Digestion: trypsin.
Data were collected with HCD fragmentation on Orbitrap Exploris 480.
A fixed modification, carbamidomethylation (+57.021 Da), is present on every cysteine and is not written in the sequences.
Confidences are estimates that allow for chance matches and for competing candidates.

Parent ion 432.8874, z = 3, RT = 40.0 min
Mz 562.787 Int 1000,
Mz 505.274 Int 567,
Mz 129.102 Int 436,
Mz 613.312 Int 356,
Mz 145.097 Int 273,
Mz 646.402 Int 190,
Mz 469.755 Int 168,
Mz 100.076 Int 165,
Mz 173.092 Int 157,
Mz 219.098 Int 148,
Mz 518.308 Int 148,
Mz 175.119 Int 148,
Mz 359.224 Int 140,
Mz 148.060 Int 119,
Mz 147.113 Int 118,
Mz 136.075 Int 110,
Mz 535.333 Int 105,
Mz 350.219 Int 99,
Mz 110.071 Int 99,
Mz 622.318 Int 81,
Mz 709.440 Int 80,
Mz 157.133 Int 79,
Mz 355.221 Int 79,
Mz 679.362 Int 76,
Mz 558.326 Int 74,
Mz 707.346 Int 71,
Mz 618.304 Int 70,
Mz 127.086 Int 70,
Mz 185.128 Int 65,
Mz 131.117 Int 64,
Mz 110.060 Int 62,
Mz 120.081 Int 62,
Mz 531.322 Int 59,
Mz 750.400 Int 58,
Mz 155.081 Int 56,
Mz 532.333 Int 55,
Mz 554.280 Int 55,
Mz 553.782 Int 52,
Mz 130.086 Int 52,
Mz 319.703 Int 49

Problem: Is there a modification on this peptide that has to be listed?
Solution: None.

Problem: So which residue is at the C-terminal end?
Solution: R (arginine).

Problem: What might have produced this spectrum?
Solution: {"ATDATLTRYER": "99%"}

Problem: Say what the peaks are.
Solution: 175.119 y1 | 469.755 y7(2+) | 505.274 y8(2+) | 562.787 y9(2+) | 613.312 y10(2+) | 173.092 b2 | 707.346 y5-NH3 | 553.782 y9-H2O(2+) | 554.280 y9-NH3(2+) | 155.081 b2-H2O | 145.097 a2 | 136.075 Y immonium

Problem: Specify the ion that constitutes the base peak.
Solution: You are looking at y9(2+) at m/z 562.787, which corresponds to the last 9 residues (DATLTRYER), charge 2+.

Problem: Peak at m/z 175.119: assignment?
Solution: That's y1 at m/z 175.119, in other words the last residue (R), charge 1+.

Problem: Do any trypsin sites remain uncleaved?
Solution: The peptide has 1, after R8.